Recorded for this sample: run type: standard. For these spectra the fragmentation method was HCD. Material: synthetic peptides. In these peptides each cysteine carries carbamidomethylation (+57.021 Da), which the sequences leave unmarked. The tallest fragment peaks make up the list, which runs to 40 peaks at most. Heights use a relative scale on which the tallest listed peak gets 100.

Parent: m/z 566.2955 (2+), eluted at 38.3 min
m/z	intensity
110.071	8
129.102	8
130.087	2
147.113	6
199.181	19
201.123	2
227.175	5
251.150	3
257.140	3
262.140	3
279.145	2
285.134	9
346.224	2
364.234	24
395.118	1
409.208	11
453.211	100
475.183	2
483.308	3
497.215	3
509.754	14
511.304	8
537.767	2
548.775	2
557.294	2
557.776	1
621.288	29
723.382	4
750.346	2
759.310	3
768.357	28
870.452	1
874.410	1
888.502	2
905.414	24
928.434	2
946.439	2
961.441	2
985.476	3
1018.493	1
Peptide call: IIHFPDFDK (99%)
Modified residues: none; Molecular formula: C55H78N12O14; Bonds covered: 7 of 8; Measured neutral mass: 1130.576 Da
Explained peaks: 110.07 is imm(H); 129.10 is y1-H2O; 130.09 is y1-NH3; 147.11 is y1; 199.18 is a2; 227.18 is b2; 251.15 is int IH; 257.14 is int HF-CO; 262.14 is y2; 285.13 is int HF; 346.22 is b3-H2O; 364.23 is b3; 409.21 is y3; 453.21 is y7++; 475.18 is int PDFD; 483.31 is a4; 497.22 is int HFPD; 509.75 is y8++; 511.30 is b4; 557.29 is p-H2O++; 621.29 is y5; 723.38 is b6; 750.35 is y6-H2O; 768.36 is y6; 870.45 is b7; 905.41 is y7; 985.48 is b8; 1018.49 is y8